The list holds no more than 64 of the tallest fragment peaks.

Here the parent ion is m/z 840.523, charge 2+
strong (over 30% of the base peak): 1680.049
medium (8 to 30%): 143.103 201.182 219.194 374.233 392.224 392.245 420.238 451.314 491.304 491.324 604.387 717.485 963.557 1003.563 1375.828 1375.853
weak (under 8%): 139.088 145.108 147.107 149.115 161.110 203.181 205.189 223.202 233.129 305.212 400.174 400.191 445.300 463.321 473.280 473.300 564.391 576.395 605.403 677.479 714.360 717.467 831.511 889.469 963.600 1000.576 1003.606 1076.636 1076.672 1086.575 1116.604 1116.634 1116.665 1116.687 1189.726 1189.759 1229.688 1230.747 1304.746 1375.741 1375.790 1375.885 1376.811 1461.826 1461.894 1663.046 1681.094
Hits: {"[iTRAQ8plex]-SVLIGNDIIK[iTRAQ8plex]": "99%"}
Modifications: an iTRAQ 8-plex tag on the N-terminus and an iTRAQ 8-plex tag on K10; Intensity explained: 51%; Backbone bonds with an ion: 7 of 9; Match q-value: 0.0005; From protein: NDP-sugar synthase (TEU_08870, A0A097QVD8); Position in protein: 296-305; Organism: Thermococcus eurythermalis
Fragment annotation: 305.212 -> whole tag | 392.245 -> b1 | 400.174 -> int IGND | 451.314 -> y1 | 463.321 -> a2 | 473.280 -> y6-H2O^2 | 473.300 -> b2-H2O | 491.304 -> b2 | 564.391 -> y2 | 576.395 -> a3 | 604.387 -> b3 | 677.479 -> y3 | 717.485 -> b4 | 831.511 -> prec-H2O^2 | 963.557 -> y6 | 1003.563 -> b7 | 1076.672 -> y7 | 1116.665 -> b8 | 1189.759 -> y8 | 1229.688 -> b9 | 1680.049 -> prec

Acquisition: Source species: Thermococcus eurythermalis. Sample details: strain: A501; material: cells; medium: Thermococcales rich medium; time: mid-exponential phase; mixed conditions: pH 4, pH 7 (control), pH 9; genome: CP008887-CP008888. Proteolysis: trypsin. The mass spectrometer was TripleTOF 5600.